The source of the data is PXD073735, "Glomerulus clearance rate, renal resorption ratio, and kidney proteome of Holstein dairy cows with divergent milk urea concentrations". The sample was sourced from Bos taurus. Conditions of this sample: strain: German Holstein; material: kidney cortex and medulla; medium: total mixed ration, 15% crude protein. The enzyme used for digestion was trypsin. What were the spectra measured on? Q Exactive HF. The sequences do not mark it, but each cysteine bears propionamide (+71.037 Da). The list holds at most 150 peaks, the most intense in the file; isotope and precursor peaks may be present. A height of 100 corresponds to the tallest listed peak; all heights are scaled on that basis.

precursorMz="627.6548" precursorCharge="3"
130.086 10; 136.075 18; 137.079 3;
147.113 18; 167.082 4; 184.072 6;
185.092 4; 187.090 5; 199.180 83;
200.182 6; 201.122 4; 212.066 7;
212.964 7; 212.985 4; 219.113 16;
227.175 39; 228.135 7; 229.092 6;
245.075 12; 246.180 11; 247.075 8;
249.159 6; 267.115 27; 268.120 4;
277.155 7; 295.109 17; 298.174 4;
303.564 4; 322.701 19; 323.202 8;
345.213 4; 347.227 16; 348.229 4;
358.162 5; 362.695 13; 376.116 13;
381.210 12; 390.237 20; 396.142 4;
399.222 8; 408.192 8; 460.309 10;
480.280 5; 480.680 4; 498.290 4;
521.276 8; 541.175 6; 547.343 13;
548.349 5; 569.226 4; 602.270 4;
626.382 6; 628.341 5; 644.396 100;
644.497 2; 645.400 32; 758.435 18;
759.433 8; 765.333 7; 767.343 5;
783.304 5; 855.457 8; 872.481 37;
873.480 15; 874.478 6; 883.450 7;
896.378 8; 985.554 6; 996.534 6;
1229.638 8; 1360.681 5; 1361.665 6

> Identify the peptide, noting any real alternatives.
- ILYMMDEINNPSLTVK (0.99)

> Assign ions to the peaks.
| m/z | ion |
|---|---|
| 130.086 | y1-NH3 |
| 136.075 | imm(Y) |
| 137.079 | imm(Y) isotope |
| 147.113 | y1 |
| 167.082 | int PS-H2O |
| 185.092 | int PS |
| 199.180 | a2 |
| 200.182 | a2 isotope |
| 201.122 | int SL |
| 227.175 | b2 |
| 228.135 | int IN |
| 229.092 | int NN |
| 245.075 | int DE |
| 246.180 | y2 |
| 247.075 | int MD |
| 249.159 | int LY-CO |
| 267.115 | int YM-CO |
| 268.120 | int YM-CO isotope |
| 277.155 | int LY |
| 295.109 | int YM |
| 298.174 | int PSL |
| 322.701 | y6++ |
| 323.202 | y6++ isotope |
| 347.227 | y3 |
| 348.229 | y3 isotope |
| 358.162 | int DEI |
| 376.116 | int MDE |
| 390.237 | b3 |
| 399.222 | int PSLT |
| 408.192 | int LYM |
| 460.309 | y4 |
| 498.290 | int PSLTV |
| 521.276 | b4 |
| 541.175 | int YMMD |
| 547.343 | y5 |
| 548.349 | y5 isotope |
| 644.396 | y6 |
| 645.400 | y6 isotope |
| 758.435 | y7 |
| 759.433 | y7 isotope |
| 767.343 | b6 |
| 855.457 | y8-NH3 |
| 872.481 | y8 |
| 873.480 | y8 isotope |
| 874.478 | y8 2nd isotope |
| 896.378 | b7 |
| 985.554 | y9 |
| 1229.638 | y11 |
| 1360.681 | y12 |

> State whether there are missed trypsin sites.
No site was missed.